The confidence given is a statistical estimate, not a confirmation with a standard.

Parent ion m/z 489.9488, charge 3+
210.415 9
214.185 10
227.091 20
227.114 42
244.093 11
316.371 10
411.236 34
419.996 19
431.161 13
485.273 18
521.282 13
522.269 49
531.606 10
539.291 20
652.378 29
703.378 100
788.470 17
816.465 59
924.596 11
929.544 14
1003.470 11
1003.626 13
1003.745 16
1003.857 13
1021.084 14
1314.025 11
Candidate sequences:
* KNEIFAIIQALAH [0.99]
Modified residues: none; Mass error: +0.0 ppm; Backbone bonds with an ion: 6 of 12; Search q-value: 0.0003; Source protein: ARF guanine-nucleotide exchange factor 2 (GEA2, P39993); Cleavage: one end was not made by the enzyme; Order not shown by the fragments: K1-I4, F5-A6, A10-L11, A12-H13
Matched peaks: 227.114 [y2], 244.093 [internal NE], 411.236 [y4], 485.273 [b4], 522.269 [y5-NH3], 539.291 [y5], 652.378 [y6], 703.378 [b6], 788.470 [a7], 816.465 [b7], 929.544 [b8]

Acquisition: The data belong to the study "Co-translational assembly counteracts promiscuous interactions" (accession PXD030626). The sample was obtained from Saccharomyces cerevisiae. Experimental condition: material: affinity pull-down eluate. Cleaved with trypsin. For these measurements the instrument was Orbitrap Fusion Lumos. Fragment peaks have been charge-reduced to 1+ wherever their charge could be determined.